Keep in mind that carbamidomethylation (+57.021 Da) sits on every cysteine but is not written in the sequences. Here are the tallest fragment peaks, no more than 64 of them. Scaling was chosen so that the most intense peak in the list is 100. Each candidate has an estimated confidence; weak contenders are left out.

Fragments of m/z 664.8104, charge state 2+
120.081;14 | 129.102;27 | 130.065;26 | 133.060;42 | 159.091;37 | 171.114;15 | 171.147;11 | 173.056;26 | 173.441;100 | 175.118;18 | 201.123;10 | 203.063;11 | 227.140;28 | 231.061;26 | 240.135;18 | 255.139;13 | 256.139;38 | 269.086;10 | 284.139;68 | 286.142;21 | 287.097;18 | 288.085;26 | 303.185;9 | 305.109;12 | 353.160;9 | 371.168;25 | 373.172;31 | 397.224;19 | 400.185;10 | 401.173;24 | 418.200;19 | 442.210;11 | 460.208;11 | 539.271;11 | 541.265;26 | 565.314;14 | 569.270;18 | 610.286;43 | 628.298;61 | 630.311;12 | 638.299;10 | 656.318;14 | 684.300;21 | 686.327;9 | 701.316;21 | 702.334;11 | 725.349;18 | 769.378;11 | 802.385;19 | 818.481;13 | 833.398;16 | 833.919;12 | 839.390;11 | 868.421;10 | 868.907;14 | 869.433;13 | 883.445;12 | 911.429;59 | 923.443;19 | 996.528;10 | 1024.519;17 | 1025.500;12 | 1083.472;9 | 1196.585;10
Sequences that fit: {"KEDPASPWLGDN": "99%"}
Mods: none
Calculated monoisotopic mass: 1327.6044 Da
Cleavages seen: 7 of 11
From protein: Major outer membrane protein (HMPREF0397_1003, D5RCR8)
Protein positions: 77-88
Protein's organism: Fusobacterium nucleatum
Specificity: one end was not made by the enzyme
Residues the ladder does not order: K1-D3, P4-A5, G10-D11
Fragment matches: {"133.060": "y1", "159.091": "imm(W)", "231.061": "y2-17", "240.135": "b2-18", "286.142": "int(LGD)", "287.097": "y3-18", "288.085": "y3-17", "305.109": "y3", "373.172": "b3", "397.224": "int(PWL)", "400.185": "y4-18", "401.173": "y4-17", "418.200": "y4", "442.210": "int(ASPW)", "541.265": "b5", "569.270": "int(PWLGD)", "610.286": "b6-18", "628.298": "b6", "684.300": "y6-17", "701.316": "y6", "725.349": "b7", "911.429": "b8", "1024.519": "b9"}

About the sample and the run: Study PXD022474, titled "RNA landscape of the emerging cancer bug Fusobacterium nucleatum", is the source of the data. The sample material stems from Fusobacterium nucleatum subsp. nucleatum ATCC 23726. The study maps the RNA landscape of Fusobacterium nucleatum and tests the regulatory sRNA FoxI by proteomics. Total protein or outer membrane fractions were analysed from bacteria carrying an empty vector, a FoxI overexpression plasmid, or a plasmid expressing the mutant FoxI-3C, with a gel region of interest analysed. Protein cleavage by trypsin. Note that the data were acquired on Orbitrap Fusion with HCD fragmentation.